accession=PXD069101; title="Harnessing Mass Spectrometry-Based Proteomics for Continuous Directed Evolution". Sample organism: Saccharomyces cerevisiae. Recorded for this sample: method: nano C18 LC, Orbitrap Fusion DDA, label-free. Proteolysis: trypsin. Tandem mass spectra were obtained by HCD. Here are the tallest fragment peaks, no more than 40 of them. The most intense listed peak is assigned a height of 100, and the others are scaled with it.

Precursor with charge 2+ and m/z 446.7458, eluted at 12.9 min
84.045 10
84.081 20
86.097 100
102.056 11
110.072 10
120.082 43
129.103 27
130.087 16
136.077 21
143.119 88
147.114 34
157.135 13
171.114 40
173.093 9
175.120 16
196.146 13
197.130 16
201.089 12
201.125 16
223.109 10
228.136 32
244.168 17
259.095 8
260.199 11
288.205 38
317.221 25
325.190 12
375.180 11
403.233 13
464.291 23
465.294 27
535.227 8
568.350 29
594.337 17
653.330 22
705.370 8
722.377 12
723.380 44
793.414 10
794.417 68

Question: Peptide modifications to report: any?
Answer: Nope.

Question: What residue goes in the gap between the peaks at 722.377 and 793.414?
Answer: The match is alanine (A): gap 71.037, residue mass 71.037.

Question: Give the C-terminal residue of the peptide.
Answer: Lysine (K).

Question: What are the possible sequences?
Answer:
1. VAEEFGIK (confidence 0.99)

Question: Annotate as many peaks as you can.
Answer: Imm-E-H2O at 84.045; Imm-K-NH3 at 84.081; Imm-L/I at 86.097; Imm-E at 102.056; Imm-F at 120.082; y(1)-H2O at 129.103; y(1)-NH3 at 130.087; a(2) at 143.119; y(1) at 147.114; b(2) at 171.114; int AE-CO at 173.093; int AE at 201.089; int EE at 259.095; y(2) at 260.199; y(3) at 317.221; y(4) at 464.291; y(6) at 722.377; y(7) at 793.414

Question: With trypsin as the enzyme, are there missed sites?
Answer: None.

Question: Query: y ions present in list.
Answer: y1, y2, y3, y4, y6 and y7.

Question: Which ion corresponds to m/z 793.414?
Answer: m/z 793.414 represents y(7), namely the last 7 residues (AEEFGIK), charge 1+.

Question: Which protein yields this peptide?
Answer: Glutamine synthetase (GLN1, P32288), residues 225 to 232.